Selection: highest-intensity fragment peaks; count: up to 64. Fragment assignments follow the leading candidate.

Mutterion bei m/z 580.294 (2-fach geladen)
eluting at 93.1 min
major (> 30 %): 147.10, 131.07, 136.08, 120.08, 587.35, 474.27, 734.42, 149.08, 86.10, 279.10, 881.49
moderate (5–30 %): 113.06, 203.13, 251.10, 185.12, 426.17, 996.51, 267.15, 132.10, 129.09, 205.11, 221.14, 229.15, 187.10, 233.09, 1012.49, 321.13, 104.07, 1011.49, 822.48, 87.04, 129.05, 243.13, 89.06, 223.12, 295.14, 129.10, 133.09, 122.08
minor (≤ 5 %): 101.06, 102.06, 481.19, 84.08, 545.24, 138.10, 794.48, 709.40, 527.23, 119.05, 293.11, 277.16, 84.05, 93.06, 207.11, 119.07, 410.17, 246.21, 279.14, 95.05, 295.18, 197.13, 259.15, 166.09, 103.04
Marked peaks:
imm E-H2O: 84.05
imm L/I: 86.10
imm E: 102.06
imm F: 120.08
y1: 132.10
imm Y: 136.08
y2-H2O: 243.13
a2: 251.10
int(FF-CO): 267.15
b2: 279.10
int(FF): 295.14
int(DFF): 410.17
b3: 426.17
y4: 474.27
y5: 587.35
y6: 734.42
y7: 881.49
y8: 996.51
Ranked matches:
1) YDFFLGREL, 50%
2) YDFFIGREL, 50%
Leucine and isoleucine cannot be told apart here.

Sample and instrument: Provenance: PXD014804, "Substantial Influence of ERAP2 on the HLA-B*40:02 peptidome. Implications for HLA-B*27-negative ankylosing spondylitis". Sample from Homo sapiens. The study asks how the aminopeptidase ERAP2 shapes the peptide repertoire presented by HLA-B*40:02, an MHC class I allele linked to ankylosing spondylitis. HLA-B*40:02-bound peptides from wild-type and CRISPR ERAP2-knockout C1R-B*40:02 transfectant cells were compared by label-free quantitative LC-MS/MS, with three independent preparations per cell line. Sample details: strain: HMy2.C1R transfected with HLA-B*40:02; material: B lymphoblastoid cells; extract: HLA class I-bound peptides (W6/32 immunoaffinity, acid elution). Keep in mind that nobody digested this sample with a protease before measuring it. The instrument was Q Exactive, and the fragmentation method was HCD.